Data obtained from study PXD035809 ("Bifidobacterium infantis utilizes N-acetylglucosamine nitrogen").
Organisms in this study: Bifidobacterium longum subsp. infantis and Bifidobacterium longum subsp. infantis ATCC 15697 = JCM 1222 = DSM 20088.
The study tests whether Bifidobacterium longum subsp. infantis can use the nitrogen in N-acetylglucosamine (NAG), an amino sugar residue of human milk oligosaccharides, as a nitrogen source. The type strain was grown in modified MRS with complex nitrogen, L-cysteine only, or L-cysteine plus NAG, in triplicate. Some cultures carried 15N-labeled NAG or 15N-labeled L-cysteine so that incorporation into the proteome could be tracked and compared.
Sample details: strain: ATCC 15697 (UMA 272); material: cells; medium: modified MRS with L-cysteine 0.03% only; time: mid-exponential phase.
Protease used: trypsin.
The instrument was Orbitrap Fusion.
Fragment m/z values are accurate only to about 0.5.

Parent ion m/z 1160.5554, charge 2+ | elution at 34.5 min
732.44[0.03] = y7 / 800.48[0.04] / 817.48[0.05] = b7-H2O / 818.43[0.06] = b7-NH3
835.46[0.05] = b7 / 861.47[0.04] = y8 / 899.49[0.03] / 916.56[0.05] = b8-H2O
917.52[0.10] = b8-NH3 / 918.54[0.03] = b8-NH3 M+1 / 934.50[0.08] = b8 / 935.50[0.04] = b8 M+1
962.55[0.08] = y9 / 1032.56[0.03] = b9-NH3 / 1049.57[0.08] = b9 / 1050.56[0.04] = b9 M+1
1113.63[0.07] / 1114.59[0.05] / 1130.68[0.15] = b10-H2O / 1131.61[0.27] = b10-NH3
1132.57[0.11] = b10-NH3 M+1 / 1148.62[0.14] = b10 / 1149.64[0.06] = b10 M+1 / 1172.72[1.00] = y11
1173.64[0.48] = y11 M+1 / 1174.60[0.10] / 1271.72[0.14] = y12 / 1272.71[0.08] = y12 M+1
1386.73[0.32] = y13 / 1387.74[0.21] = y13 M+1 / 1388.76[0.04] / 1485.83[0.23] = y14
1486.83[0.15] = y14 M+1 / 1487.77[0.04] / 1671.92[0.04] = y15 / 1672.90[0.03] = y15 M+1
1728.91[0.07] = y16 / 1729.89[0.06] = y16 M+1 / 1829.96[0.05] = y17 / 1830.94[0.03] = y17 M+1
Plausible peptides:
#1 TNQFTGWVDVPLTEQGEAEAK | 99%
Modified residues: none
Chemical formula: C102H154N26O36
Calculated monoisotopic mass: 2319.1019 Da
Explained intensity: 92%
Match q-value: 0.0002
Species: Bifidobacterium longum
Neutral mass: 2319.096 Da
Stretches of unproven order: T1-F4, P11-L12, Q15-K21